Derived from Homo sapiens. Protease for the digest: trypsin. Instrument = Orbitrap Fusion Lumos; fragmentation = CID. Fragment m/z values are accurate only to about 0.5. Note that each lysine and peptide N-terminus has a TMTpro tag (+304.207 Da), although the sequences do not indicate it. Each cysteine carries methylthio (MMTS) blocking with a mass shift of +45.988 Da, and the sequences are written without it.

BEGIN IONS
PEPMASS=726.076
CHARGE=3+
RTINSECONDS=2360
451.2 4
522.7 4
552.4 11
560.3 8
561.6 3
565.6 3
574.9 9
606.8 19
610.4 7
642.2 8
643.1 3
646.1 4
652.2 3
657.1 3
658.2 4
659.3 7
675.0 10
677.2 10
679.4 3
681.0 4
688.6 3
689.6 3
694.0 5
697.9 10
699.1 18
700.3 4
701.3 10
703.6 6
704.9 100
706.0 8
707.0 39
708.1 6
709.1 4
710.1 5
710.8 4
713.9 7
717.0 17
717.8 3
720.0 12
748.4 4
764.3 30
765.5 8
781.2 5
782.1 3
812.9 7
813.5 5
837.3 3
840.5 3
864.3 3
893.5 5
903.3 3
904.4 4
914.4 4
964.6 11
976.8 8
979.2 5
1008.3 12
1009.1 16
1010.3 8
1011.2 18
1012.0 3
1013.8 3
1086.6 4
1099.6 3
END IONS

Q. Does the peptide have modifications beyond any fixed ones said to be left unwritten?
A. Reportable modification: yes; oxidation on M2.

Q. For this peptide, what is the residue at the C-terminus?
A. K (lysine).

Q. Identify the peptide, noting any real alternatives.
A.
#1 KM[Oxidation]VNDAEPDTK | 95%

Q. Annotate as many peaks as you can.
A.
y1	451.2
y2	552.4
b5^2	606.8
b7-H2O^2	697.9
b7^2	707.0
y4	764.3
y4 isotope	765.5
y5	893.5
y6	964.6

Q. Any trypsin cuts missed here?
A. Missed after K1; count 1.